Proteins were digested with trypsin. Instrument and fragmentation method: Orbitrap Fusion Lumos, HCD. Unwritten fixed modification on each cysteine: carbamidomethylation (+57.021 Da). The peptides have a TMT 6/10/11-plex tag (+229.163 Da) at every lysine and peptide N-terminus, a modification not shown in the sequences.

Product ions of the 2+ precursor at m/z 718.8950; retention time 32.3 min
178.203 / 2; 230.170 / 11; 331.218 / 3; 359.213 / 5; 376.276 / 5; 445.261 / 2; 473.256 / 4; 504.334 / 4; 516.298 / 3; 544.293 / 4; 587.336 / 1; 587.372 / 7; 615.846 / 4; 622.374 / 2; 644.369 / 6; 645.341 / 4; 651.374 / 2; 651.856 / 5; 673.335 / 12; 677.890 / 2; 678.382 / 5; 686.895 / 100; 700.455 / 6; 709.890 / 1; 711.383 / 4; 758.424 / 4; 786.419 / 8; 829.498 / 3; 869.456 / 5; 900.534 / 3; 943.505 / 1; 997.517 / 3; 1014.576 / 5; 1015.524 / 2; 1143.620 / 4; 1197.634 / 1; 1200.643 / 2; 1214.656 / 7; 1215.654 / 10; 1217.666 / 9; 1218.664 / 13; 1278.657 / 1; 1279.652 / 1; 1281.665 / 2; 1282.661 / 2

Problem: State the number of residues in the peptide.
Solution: Length: 8 residues.

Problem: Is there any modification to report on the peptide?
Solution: Modified: yes (oxidation on M6).

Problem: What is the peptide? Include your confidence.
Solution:
  ENAELM(+15.99)QK - 99%

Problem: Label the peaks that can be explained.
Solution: 230.170 cleaved tag, 331.218 a1, 359.213 b1, 376.276 y1, 445.261 a2, 473.256 b2, 504.334 y2, 516.298 a3, 544.293 b3, 587.372 y3-CH4SO, 645.341 a4, 651.374 y3, 673.335 b4, 686.895 precursor-CH4SO(2+), 700.455 y4-CH4SO, 709.890 precursor-H2O(2+), 758.424 a5, 786.419 b5, 829.498 y5-CH4SO, 869.456 b6-CH4SO, 900.534 y6-CH4SO, 997.517 b7-CH4SO, 1014.576 y7-CH4SO

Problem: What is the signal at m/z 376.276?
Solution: m/z 376.276 is due to y1, that is, the last residue (K), charge 1+.